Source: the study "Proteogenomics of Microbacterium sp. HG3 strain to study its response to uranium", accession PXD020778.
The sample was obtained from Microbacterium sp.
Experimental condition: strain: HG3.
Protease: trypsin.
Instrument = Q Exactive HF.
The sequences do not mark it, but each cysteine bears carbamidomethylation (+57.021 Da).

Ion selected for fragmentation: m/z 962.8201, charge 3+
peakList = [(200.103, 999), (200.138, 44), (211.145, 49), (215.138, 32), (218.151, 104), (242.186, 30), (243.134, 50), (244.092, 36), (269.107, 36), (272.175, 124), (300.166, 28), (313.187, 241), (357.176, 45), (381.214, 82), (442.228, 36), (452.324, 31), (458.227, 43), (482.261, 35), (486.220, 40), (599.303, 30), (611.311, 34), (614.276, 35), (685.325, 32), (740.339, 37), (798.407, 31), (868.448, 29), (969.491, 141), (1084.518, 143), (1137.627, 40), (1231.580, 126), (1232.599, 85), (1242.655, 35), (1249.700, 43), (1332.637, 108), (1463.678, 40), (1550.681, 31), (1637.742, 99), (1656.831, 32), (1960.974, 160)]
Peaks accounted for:
| m/z | ion |
|---|---|
| 218.151 | y2 +AK |
| 381.214 | y3 +Y |
| 482.261 | y4 +T |
| 611.311 | y5 +E |
| 740.339 | y6 +E |
| 868.448 | y7 +K |
| 969.491 | y8 +T |
| 1084.518 | y9 +D |
| 1231.580 | y10 +F |
| 1332.637 | y11 +T |
| 1463.678 | y12 +M |
| 1550.681 | y13 +S |
| 1637.742 | y14 +S |
| 1960.974 | y17 +PLI |
| 200.103 | b2 +AQ |
| 313.187 | b3 +L |
| 442.228 | b4 +E |
| 614.276 | b6 +GD |
| 685.325 | b7 +A |
| 798.407 | b8 +L |
| 1249.700 | b12 |
| 200.138 | y2-H2O |
| 211.145 | PL internal |
| 215.138 | LE-CO internal |
| 242.186 | LK internal |
| 243.134 | LE internal |
| 244.092 | GDA internal |
| 357.176 | GDAL internal |
| 452.324 | LKPL internal |
Matches:
1. AQLEGDALKPLISSMTFDTKEETYAK (99%)
Mods: none | Monoisotopic mass: 2885.4368 Da | Precursor error: +0.6 ppm | Explained intensity: 86% | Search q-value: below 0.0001 | Observed mass: 2885.438 Da | Residues the ladder does not order: A1-Q2, G5-D6, P10-I12, A25-K26